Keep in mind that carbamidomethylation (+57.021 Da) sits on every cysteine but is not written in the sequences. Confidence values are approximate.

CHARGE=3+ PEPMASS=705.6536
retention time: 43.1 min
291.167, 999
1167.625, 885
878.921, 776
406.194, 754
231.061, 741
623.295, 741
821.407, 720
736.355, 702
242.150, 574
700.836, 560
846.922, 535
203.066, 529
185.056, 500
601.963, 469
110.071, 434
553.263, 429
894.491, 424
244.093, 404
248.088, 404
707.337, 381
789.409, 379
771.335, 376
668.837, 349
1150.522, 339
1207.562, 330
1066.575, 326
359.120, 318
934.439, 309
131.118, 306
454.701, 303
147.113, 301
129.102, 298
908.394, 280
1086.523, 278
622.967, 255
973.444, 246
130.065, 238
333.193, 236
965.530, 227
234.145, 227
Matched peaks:
* 147.113 = y1 +K
* 234.145 = y2 +S
* 291.167 = y3 +G
* 406.194 = y4 +N[Deamidated]
* 553.263 = y5 +F
* 771.335 = y7 +M[Oxidation]A
* 908.394 = y8 +H
* 454.701 = y8++
* 1150.522 = y10 +LE
* 700.836 = y12++ +HL
* 736.355 = y13++ +A
* 821.407 = y15++ +GL
* 878.921 = y16++ +D
* 231.061 = b2 +DD
* 359.120 = b3 +Q
* 1207.562 = b11
* 129.102 = y1-H2O
* 707.337 = y7-CH4SO
* 973.444 = y9-CH4SO
* 1086.523 = y10-CH4SO
* 623.295 = y11-H2O++
* 668.837 = y12-CH4SO++
* 789.409 = y15-CH4SO++
* 846.922 = y16-CH4SO++
* 934.439 = y17-NH3++
* 203.066 = a2
* 242.150 = internal GLA
* 244.093 = internal DQ
* 110.071 = imm(H)
Best hit: DDQDGLAHLLEHM[Oxidation]AFN[Deamidated]GSK - 99%
Mods: oxidation on M13 and deamidation on N16
Molecular formula: C89H135N25O33S
Theoretical neutral mass: 2113.9375 Da
Precursor error: +0.7 ppm
Share of listed intensity explained: 76%
Cleavages seen: 13 of 18
Precursor neutral mass: 2113.939 Da

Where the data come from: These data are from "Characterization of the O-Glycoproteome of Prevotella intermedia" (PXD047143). The sample was prepared from Prevotella intermedia ATCC 25611 = DSM 20706. Experimental condition: strain: ATCC 25611. Enzymatic digestion was performed using trypsin. Acquisition was done on Orbitrap Fusion Lumos.